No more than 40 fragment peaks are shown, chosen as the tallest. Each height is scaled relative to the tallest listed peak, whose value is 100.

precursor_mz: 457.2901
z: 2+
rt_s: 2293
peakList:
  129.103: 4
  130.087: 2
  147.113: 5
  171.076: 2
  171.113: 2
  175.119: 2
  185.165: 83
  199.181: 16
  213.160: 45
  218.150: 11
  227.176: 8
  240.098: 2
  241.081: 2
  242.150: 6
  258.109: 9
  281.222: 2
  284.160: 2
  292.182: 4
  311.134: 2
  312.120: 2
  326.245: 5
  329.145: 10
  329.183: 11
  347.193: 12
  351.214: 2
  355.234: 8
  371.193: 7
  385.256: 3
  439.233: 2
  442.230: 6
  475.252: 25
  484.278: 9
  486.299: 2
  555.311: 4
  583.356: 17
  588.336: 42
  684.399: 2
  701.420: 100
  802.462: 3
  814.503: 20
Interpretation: VLLIQEAK (99%)
Molecular formula: C42H76N10O12; Calculated monoisotopic mass: 912.5644 Da; Source protein: 8-oxo-dGDP phosphatase NUDT18 (NUDT18, Q6ZVK8); Measured neutral mass: 912.566 Da; Stretches of unproven order: none
Fragment annotation: {"y6": 701.420, "a2": 185.165, "b2": 213.160, "y5": 588.336, "y4": 475.252, "y7": 814.503, "internal LL-CO": 199.181, "y3": 347.193, "y2": 218.150, "y3-H2O": 329.183, "internal QEA": 329.145, "internal LIQE": 484.278, "internal QE": 258.109, "internal LL": 227.176, "internal LIQ": 355.234, "internal IQE": 371.193, "internal IQ": 242.150, "internal IQEA": 442.230, "b3": 326.245, "y1": 147.113, "y1-H2O": 129.103, "y1-NH3": 130.087, "y6 2+": 351.214, "internal QE-H2O": 240.098, "y6-NH3": 684.399, "internal QEA-H2O": 311.134}

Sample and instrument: Source species: Homo sapiens. Precursor fragmentation: HCD.